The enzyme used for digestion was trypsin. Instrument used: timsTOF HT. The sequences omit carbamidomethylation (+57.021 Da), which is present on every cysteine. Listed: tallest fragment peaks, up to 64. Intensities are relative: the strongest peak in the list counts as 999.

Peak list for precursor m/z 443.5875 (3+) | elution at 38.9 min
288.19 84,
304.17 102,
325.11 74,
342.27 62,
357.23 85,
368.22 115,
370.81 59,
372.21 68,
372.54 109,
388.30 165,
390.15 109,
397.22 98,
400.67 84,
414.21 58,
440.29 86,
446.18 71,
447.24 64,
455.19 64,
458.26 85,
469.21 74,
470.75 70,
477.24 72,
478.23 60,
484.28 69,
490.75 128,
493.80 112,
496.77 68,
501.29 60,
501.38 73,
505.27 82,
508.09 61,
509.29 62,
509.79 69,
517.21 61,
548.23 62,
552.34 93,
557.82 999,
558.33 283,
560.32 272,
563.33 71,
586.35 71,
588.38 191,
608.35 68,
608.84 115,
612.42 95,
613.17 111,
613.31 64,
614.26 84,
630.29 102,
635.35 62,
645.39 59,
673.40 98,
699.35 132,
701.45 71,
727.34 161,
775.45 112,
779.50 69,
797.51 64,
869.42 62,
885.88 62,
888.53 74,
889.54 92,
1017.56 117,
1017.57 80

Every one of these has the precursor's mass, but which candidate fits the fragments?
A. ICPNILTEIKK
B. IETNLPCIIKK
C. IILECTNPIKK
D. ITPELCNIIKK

ITPELCNIIKK (D).

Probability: 99%
Annotated peaks: 557.82 [y9^2], 388.30 [y3], 775.45 [y6], 614.26 [internal PELCN], 1017.57 [y8], 888.53 [y7], 501.38 [y4], 509.79 [y8^2 13C], 372.21 [y9^3], 608.35 [y10^2], 509.29 [y8^2], 517.21 [internal ELCN]